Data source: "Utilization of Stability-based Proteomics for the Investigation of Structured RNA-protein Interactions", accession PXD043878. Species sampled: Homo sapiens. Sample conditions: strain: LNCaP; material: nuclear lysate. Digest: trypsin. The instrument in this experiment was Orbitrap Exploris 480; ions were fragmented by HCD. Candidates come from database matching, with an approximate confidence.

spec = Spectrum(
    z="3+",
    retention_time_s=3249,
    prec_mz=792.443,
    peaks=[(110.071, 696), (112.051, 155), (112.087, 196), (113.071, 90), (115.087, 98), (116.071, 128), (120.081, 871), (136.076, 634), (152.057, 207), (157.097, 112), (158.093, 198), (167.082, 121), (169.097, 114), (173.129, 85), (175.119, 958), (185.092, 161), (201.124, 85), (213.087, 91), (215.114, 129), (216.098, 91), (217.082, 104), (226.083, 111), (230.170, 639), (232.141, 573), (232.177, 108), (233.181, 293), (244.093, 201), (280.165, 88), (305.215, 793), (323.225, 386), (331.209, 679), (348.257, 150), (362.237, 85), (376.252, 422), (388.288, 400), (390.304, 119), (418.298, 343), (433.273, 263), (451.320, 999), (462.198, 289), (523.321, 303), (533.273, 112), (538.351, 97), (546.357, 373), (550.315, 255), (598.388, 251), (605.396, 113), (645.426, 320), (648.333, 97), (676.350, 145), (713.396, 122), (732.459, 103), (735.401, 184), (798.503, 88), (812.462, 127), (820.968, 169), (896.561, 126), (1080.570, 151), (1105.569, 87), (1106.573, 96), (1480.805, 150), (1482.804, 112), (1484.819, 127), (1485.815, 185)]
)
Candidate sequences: {"(+304.21)-AFPN(+0.98)K(+304.21)QGYVLSSIEGR": 0.85}
Modifications: a TMTpro tag on the N-terminus, deamidation on N4 and a TMTpro tag on K5
Calculated mass: 2374.3142 Da
Bonds covered: 7 of 15
Species: Homo sapiens
Measured neutral mass: 2374.307 Da
Residues whose order the peaks leave open: P3-N4, K5-Q6, G7-L10, S11-E14
Marked peaks: 112.087 -> imm(R-17) | 120.081 -> imm(F) | 136.076 -> imm(Y) | 158.093 -> y1-17 | 175.119 -> y1 | 215.114 -> y2-17 | 232.141 -> y2 | 305.215 -> cleaved tag | 348.257 -> a1 | 376.252 -> b1 | 523.321 -> b2 | 648.333 -> y6 | 735.401 -> b4 | 812.462 -> y12-17^2 | 820.968 -> y12^2 | 1080.570 -> y10